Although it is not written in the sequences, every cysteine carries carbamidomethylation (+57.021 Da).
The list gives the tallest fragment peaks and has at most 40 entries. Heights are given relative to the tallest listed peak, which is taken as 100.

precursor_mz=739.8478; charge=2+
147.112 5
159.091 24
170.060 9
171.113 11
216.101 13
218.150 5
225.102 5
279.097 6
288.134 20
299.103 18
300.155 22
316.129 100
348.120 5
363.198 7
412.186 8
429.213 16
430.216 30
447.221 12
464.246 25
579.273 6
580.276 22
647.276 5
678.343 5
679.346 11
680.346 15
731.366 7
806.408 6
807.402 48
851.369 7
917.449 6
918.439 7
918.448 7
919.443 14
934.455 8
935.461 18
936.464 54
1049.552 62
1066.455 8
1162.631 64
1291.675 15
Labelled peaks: 147.112 y1 +K; 218.150 y2 +A; 447.221 y4 +ND; 851.369 y6 +WW(diox); 1066.455 y8 +SQ; 171.113 b2 +LG; 300.155 b3 +E; 429.213 y4-H2O; 647.276 y5-H2O; 159.091 imm W
Rank 1: LGELSQWW(diox)NDAK
Est. probability: 55%
Other contenders: LGELSQW(diox)WNDAK (35%)
Taxon: Caenorhabditis elegans

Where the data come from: Sample origin: Caenorhabditis elegans. The sample: material: whole worm lysate, RNA bait pulldown; time: gravid adult; medium: NGM plates with E. coli HB101. The proteins underwent trypsin digestion. Which instrument? Q Exactive. Processing: isotope clusters collapsed and converted to charge 1; other peaks left as measured.